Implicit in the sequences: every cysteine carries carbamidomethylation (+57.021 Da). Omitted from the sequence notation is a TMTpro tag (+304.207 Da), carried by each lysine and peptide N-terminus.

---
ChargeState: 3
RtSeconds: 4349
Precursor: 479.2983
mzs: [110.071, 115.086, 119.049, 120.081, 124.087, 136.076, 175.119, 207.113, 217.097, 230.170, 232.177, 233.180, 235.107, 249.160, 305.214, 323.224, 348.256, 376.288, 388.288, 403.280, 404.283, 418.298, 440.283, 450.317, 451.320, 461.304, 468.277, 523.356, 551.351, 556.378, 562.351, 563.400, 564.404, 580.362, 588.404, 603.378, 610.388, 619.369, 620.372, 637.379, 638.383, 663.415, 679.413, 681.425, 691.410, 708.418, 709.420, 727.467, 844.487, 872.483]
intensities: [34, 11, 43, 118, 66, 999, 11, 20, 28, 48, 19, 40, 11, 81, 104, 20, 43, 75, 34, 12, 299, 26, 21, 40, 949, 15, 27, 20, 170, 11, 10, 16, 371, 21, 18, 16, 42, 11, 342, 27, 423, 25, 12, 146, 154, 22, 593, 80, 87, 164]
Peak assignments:
* 451.320 = y1
* 564.404 = y2
* 727.467 = y3
* 404.283 = b1
* 551.351 = b2
* 638.383 = b3
* 709.420 = b4
* 872.483 = b5
* 620.372 = b3-H2O
* 691.410 = b4-H2O
* 376.288 = a1
* 523.356 = a2
* 610.388 = a3
* 681.425 = a4
* 844.487 = a5
* 207.113 = internal-FS-CO
* 217.097 = internal-FS-H2O
* 235.107 = internal-FS
* 120.081 = immonium F
* 136.076 = immonium Y
* 305.214 = intact tag
Rank 1: VFSAYIK
Estimated confidence: 0.99
Modified residues: only the fixed ones
Precursor mass error: -0.1 ppm
Share of listed intensity explained: 87%
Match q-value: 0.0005
Protein's organism: Rattus norvegicus
Observed mass: 1434.873 Da

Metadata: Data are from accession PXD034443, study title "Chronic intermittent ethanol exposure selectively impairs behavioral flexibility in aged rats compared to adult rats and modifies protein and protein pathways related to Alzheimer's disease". The origin of the sample is Rattus norvegicus. Experimental condition: material: hippocampus; time: aged (70 weeks old at start); tmt mix: ethanol gavage and water gavage rats; fraction: 24. The enzyme used for digestion was trypsin. Instrument of acquisition: Q Exactive HF.